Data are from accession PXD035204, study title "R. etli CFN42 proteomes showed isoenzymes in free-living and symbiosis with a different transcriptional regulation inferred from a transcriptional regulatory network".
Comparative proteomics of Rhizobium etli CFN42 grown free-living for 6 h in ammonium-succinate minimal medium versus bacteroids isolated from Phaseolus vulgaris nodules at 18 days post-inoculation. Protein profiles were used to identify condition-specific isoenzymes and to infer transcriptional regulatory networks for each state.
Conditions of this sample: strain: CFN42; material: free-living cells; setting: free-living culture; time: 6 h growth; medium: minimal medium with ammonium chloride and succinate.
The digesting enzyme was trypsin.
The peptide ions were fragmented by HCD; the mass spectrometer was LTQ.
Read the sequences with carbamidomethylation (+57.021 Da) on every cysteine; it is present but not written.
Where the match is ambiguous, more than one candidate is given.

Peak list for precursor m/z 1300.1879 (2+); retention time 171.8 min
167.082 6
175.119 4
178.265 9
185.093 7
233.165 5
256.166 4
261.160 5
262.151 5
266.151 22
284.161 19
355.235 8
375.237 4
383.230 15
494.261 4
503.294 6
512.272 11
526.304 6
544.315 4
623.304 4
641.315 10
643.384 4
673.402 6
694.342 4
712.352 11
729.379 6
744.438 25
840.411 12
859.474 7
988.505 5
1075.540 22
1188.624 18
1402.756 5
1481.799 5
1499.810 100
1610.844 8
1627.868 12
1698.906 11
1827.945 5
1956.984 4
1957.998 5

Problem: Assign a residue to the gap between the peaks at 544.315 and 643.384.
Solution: The observed gap, 99.069, agrees with the residue mass of valine (V), 99.068.

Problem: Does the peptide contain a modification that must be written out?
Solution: No, none.

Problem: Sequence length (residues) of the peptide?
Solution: It contains 24 residues.

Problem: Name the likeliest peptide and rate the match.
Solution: FLPSVVEEAQPTLLSEDAGLQISR (firm)

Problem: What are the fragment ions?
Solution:
  1499.81 y14+
  744.44 y7+
  266.15 int. PSV-H2O
  1075.54 y10+
  284.16 int. PSV
  1188.62 y11+
  383.23 int. PSVV
  1627.87 y15+
  1698.91 y16+
  512.27 int. PSVVE
  641.32 int. PSVVEE
  1610.84 y15-NH3+
  355.24 int. LQI
  185.09 int. PS
  167.08 int. PS-H2O
  526.30 b5-H2O+
  673.40 y6+
  503.29 y4+
  233.17 a2+
  262.15 y2+
  1958.00 y18+ 13C
  1481.80 y14-H2O+
  1402.76 y13+
  1827.95 y17+
  988.51 y9+
  261.16 b2+
  175.12 y1+
  1956.98 y18+
  643.38 b6+
  375.24 y3+
  544.32 b5+

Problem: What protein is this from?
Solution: Hypothetical conserved protein (RHE_CH01810, Q2K983), residues 208 to 231.

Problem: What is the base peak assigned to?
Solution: m/z 1499.810 is labelled y14+, which refers to the last 14 residues (PTLLSEDAGLQISR), charge 1+.

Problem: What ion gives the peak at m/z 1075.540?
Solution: Assignment for m/z 1075.540: y10+, i.e. the last 10 residues (SEDAGLQISR), charge 1+.